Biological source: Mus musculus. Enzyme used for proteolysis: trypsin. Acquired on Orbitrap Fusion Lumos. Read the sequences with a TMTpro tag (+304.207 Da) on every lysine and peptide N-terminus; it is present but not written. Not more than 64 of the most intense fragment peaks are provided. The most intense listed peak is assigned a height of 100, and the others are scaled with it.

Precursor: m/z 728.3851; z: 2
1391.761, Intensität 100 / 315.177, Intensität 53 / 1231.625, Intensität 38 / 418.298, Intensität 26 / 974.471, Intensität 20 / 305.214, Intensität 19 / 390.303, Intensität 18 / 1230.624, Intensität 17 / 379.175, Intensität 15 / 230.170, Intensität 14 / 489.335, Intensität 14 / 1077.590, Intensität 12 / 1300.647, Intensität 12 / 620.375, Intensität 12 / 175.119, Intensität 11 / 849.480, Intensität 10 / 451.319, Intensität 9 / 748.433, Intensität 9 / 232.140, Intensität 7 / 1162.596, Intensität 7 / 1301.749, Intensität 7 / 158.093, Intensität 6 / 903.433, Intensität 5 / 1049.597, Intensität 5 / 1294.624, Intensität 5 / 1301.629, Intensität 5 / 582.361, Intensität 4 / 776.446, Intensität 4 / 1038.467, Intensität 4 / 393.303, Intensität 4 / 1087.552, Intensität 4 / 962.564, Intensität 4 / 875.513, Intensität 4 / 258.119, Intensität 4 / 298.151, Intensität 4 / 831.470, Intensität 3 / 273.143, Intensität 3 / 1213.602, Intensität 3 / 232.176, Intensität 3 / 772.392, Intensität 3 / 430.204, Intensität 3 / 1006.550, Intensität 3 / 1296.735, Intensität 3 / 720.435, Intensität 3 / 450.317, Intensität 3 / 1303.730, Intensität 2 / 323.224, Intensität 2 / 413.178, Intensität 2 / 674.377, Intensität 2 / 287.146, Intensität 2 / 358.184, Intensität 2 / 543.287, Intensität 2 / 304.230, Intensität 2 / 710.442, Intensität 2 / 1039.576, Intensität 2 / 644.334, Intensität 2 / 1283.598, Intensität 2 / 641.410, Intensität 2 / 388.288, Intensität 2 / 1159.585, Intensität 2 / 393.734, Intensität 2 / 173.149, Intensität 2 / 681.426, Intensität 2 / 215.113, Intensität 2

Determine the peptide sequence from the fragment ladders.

The precursor appears at m/z 728.3851 with charge 2+; its neutral mass is 1454.756 Da.

We read the y series from the C-terminus, starting from water plus a proton (19.018):
y1 175.119: +156.101 = R
y2 232.140: +57.021 = G
y3 379.175: +147.035 = M(+15.99)
y(n) 1038.467: +659.292 = an unread stretch
The whole peptide (MH+) lies 417.30 above the last y ion, matching L/I with the terminal +304.21

b ions read from the N-terminal end; the starting point is a proton (1.007):
b1 418.298: +417.291 = L/I with the terminal +304.21
b2 489.335: +71.037 = A
b3 620.375: +131.040 = M
b4 748.433: +128.058 = Q
b5 849.480: +101.047 = T
b6 962.564: +113.084 = L/I
b7 1077.590: +115.026 = D
End of the b ladder to MH+ - H2O: 360.16 = an unread stretch

Peptide: IAMQTLDM(ox)GR | calculated mass: 1454.755 Da. The mass differences alone cannot distinguish L from I.

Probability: 0.99
What each peak is: 175.12 (y1) | 232.14 (y2) | 379.18 (y3) | 1038.47 (y9) | 418.30 (b1) | 489.34 (b2) | 620.38 (b3) | 748.43 (b4) | 849.48 (b5) | 962.56 (b6) | 1077.59 (b7) | 158.09 (y1-NH3) | 215.11 (y2-NH3) | 315.18 (y3-CH4SO) | 430.20 (y4-CH4SO) | 543.29 (y5-CH4SO) | 644.33 (y6-CH4SO) | 772.39 (y7-CH4SO) | 903.43 (y8-CH4SO) | 974.47 (y9-CH4SO) | 831.47 (b5-H2O) | 390.30 (a1) | 720.44 (a4) | 1049.60 (a7) | 305.21 (whole tag)